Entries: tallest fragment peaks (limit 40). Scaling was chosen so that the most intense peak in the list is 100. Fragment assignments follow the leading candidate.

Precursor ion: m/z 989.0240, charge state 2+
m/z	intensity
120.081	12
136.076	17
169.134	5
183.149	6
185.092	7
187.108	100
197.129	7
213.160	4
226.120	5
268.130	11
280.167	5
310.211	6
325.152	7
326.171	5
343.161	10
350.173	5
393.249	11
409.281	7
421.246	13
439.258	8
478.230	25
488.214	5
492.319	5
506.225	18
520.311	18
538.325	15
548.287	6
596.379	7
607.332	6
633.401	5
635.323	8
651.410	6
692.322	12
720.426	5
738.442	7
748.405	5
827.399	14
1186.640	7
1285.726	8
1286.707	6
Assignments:
immonium F 120.081
immonium Y 136.076
int(PV-CO) 169.134
int(SP) 185.092
y2 187.108
int(PV) 197.129
int(VL) 213.160
int(PVL) 310.211
b3 326.171
int(PSTG) 343.161
y3 350.173
int(PVLV) 409.281
b4-H2O 421.246
b4 439.258
int(PSTGY) 506.225
b5-H2O 520.311
b5 538.325
int(PFFGV) 548.287
b6-H2O 633.401
b6 651.410
y7 692.322
b7-H2O 720.426
b7 738.442
b11 1186.640
b12 1285.726
Top hit: EPVLVISPFFGVPSTGYPA 99%
Molecular formula: C96H141N19O26; Intensity explained: 71%; Bond coverage: 9 of 18; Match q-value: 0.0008; Residues the ladder does not order: E1-V3, P8-G11, P13-G16, P18-A19

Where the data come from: Sample origin: Chlorella vulgaris. Sample conditions: material: whole cells; treatment: spark discharge; extract: pellet; time: directly processed. The peptides come from proteins digested with trypsin. The mass spectrometer used was Q Exactive, with HCD as the fragmentation method.